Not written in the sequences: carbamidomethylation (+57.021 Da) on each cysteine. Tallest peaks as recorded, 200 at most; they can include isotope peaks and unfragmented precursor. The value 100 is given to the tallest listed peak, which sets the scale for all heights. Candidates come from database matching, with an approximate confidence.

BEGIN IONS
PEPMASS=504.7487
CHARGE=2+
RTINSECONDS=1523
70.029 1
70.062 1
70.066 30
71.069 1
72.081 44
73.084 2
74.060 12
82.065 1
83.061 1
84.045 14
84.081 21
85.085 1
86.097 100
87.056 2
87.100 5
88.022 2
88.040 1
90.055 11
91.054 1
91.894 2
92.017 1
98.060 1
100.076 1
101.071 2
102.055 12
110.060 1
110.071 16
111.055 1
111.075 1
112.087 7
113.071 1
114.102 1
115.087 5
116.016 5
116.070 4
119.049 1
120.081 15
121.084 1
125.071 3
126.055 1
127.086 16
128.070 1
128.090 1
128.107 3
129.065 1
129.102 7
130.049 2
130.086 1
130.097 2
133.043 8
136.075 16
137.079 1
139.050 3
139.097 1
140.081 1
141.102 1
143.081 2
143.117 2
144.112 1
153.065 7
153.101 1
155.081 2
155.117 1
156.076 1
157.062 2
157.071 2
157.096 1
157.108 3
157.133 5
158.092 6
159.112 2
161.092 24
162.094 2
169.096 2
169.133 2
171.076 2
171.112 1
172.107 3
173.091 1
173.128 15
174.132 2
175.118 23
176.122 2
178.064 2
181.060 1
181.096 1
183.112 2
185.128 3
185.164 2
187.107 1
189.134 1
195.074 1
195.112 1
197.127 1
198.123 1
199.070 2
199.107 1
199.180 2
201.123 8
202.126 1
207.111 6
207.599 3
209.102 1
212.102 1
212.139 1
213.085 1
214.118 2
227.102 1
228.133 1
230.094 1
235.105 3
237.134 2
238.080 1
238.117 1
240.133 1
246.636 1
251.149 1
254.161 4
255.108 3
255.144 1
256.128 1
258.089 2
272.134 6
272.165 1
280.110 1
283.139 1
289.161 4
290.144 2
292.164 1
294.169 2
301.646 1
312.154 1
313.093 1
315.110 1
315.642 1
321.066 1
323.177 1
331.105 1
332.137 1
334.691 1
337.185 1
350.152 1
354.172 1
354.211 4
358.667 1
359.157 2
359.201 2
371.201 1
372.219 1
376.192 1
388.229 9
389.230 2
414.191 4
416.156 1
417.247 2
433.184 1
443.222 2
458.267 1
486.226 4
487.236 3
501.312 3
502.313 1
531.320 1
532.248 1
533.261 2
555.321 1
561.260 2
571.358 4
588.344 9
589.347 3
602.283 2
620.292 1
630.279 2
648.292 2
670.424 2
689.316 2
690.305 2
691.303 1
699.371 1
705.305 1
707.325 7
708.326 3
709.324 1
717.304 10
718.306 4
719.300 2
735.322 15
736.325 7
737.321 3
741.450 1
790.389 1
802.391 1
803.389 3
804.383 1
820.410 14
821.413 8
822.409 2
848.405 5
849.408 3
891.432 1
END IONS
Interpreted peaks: {"70.066": "immonium P", "71.069": "immonium P iso1", "86.097": "immonium L/I", "87.100": "immonium L/I iso1", "90.055": "y1", "112.087": "immonium R-NH3", "120.081": "immonium F", "121.084": "immonium F iso1", "133.043": "immonium C(cam)", "143.081": "y2-H2O", "161.092": "y2", "162.094": "y2 iso1", "237.134": "b2-NH3", "254.161": "b2", "315.642": "b5-H2O++", "359.157": "b6-H2O++", "414.191": "b3", "533.261": "a4", "561.260": "b4", "620.292": "a5", "630.279": "b5-H2O", "648.292": "b5", "707.325": "a6", "708.326": "a6 iso1", "709.324": "a6 iso2", "735.322": "b6", "736.325": "b6 iso1", "737.321": "b6 iso2", "820.410": "a7", "821.413": "a7 iso1", "822.409": "a7 iso2", "848.405": "b7", "849.408": "b7 iso1"}
Top hit: RPCFSSLAA, probability 90%
Mods: only the fixed ones; Formula: C43H69N13O13S; Theoretical neutral mass: 1007.4859 Da; Precursor error: -3.0 ppm; Share of listed intensity explained: 38%; Protein match: Albumin (ALB, A0A6I9IHM8); Organism: Vicugna pacos; Precursor neutral mass: 1007.483 Da

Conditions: In terms of species, the sample is from Vicugna pacos. The study asks how follicular fluid and oviductal fluid from the peri-ovulatory female tract shape alpaca sperm capacitation. Pooled sperm were incubated in Fert-TALP alone or with 20% follicular or oviductal fluid, and sperm function and proteomes were compared. The fluids themselves were also profiled. The runs here are duplicate injections of pooled follicular fluid. The sample: material: follicular fluid; time: preovulatory (7-9 mm follicles). Proteolytic enzyme: trypsin. Data were collected with HCD fragmentation on Q Exactive.